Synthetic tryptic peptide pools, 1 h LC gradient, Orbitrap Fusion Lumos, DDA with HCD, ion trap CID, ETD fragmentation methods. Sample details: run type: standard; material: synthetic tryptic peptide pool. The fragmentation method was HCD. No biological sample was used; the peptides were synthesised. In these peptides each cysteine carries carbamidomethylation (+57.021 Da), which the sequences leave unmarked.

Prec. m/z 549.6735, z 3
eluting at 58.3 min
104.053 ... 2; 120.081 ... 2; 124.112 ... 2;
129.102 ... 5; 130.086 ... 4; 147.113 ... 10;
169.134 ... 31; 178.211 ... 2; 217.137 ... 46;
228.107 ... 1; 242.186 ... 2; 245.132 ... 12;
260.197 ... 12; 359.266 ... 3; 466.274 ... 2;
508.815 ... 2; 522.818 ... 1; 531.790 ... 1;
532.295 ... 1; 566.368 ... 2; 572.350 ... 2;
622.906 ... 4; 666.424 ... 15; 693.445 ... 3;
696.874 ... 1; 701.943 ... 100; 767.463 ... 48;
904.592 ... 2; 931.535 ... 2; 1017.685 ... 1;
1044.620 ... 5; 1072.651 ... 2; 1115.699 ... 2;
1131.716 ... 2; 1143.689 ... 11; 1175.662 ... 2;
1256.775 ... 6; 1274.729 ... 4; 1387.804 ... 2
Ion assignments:
- y1 +K, 147.11
- y2 +I, 260.20
- y3 +V, 359.27
- y7, 904.59
- y8 +L, 1017.69
- y9 +N, 1131.72
- y9(2+), 566.37
- y10(2+) +L, 622.91
- y11(2+) +S, 666.42
- y12(2+) +A, 701.94
- y13(2+) +M, 767.46
- b2 +IM, 245.13
- b10, 1175.66
- b12 +LV, 1387.80
- y1-18, 129.10
- y1-17, 130.09
- y2-18, 242.19
- a2, 217.14
- imm. M, 104.05
Proposed peptide: IMASLNLLRYLVIK
P(correct): 0.99
Elemental formula: C77H135N19O18S
Calculated monoisotopic mass: 1645.9953 Da